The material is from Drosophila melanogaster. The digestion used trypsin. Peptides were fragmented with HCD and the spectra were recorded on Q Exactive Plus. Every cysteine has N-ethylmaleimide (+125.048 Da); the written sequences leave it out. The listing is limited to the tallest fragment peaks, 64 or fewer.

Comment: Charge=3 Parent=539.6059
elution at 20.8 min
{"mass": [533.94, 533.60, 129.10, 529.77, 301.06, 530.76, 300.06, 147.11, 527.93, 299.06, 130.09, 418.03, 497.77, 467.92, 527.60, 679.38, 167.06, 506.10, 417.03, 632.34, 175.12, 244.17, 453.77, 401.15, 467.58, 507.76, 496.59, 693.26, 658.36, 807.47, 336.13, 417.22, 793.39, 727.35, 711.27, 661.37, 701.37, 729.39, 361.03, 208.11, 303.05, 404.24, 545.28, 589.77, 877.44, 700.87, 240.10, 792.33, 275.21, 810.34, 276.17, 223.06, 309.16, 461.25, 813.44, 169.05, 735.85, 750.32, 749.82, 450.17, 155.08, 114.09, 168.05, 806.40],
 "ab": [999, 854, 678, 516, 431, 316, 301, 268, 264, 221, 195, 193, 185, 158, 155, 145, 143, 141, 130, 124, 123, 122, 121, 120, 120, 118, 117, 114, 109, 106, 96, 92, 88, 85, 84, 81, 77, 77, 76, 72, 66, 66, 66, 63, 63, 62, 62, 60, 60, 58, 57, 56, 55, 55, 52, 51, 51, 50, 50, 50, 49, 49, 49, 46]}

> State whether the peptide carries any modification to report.
No, none to report.

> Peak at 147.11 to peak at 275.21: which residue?
Here the gap is 128.10, a match for lysine (K) with its residue mass of 128.09.

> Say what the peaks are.
- 147.11: y1
- 275.21: y2
- 679.38: y5
- 807.47: y6
- 404.24: y6++
- 453.77: y7++
- 632.34: y10++
- 700.87: y11++
- 467.58: y11+++
- 496.59: y12+++
- 711.27: b6
- 810.34: b7
- 735.85: b12++
- 129.10: y1-H2O
- 130.09: y1-NH3
- 661.37: y5-H2O
- 336.13: b3-H2O
- 450.17: b4-H2O
- 693.26: b6-H2O
- 792.33: b7-H2O
- 533.60: p-H2O+++
- 467.92: y11+++ iso1
- 533.94: p-H2O+++ iso1
- 701.37: y11++ iso1

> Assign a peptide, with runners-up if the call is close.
{"ESHNNEVKEQFKK": "near certain, 99%"}